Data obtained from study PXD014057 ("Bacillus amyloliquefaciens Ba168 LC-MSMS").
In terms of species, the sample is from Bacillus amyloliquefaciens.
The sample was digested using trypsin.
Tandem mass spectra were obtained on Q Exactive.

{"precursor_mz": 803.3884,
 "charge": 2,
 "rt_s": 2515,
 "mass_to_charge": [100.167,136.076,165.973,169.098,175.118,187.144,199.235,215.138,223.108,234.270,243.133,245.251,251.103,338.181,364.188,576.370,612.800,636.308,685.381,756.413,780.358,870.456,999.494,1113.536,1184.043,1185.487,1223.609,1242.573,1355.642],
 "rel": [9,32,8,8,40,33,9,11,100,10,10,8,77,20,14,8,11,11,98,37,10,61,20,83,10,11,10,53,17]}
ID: SYLENENAPHLYR
Match confidence: 0.99
Theoretical neutral mass: 1604.7583 Da; Mass error: +2.4 ppm; Matched intensity: 81%; Bond coverage: 9 of 12; Measured neutral mass: 1604.762 Da; Order taken from the database: S1-Y2, P9-L11
Ions assigned: 175.12 y1, 338.18 y2, 685.38 y5, 756.41 y6, 870.46 y7, 999.49 y8, 1113.54 y9, 1242.57 y10, 251.10 b2, 364.19 b3, 612.80 y10-18(2+), 223.11 a2, 169.10 int AP, 215.14 int LE-28, 243.13 int LE, 136.08 imm. Y